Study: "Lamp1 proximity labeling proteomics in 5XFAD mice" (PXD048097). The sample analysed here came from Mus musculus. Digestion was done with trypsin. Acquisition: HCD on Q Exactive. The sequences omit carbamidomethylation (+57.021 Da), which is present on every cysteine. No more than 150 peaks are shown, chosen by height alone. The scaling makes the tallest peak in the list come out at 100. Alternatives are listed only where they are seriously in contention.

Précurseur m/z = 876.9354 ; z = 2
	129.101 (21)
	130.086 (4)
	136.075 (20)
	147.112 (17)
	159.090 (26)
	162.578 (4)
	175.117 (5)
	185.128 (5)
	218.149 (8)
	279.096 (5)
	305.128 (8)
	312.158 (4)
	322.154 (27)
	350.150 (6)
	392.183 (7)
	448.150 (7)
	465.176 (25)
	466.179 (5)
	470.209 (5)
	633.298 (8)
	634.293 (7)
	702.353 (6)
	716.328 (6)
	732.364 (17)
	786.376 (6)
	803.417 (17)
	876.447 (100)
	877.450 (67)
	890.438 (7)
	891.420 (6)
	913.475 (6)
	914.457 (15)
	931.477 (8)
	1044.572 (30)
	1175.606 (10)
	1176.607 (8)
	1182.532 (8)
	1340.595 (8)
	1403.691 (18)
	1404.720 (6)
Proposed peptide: WYDLMIQNKDDLAK - secure
Modifications: none | Precursor error: +0.6 ppm | Taxon: Mus musculus | Precursor neutral mass: 1751.856 Da
Matched peaks: y1-H2O (129.101) | y1-NH3 (130.086) | imm Y (136.075) | y1 (147.112) | imm W (159.090) | internal-LA (185.128) | y2 (218.149) | internal-YD (279.096) | a2 (322.154) | b2 (350.150) | internal-YDL (392.183) | b3 (465.176) | b3 M+1 (466.179) | y12²⁺ (702.353) | y7 (803.417) | y8-H2O (913.475) | y8-NH3 (914.457) | y8 (931.477) | y9 (1044.572) | y10 (1175.606) | y10 M+1 (1176.607) | y12 (1403.691)